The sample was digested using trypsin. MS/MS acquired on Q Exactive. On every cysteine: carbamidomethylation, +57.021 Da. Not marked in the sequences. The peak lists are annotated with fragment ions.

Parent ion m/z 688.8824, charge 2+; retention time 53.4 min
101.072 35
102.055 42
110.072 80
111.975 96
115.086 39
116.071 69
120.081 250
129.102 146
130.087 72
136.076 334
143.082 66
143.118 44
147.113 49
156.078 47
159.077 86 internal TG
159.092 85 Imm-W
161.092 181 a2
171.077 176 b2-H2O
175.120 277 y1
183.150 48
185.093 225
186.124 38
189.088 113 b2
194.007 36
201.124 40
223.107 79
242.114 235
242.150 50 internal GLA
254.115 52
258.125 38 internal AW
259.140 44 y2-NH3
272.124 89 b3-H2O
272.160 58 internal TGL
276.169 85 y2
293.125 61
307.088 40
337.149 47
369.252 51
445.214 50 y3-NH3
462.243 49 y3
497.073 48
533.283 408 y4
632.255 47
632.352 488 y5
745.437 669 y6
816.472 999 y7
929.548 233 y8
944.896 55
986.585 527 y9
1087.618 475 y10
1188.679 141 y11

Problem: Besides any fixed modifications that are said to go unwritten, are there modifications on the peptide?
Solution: No modifications to list.

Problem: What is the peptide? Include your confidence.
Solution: TSTTGLALVAWTR
Probability: 0.99
Runners-up: none found

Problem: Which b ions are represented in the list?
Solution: b2.

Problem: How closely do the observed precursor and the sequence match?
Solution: The m/z should be 688.8803 in theory, so the error is +3.1 ppm.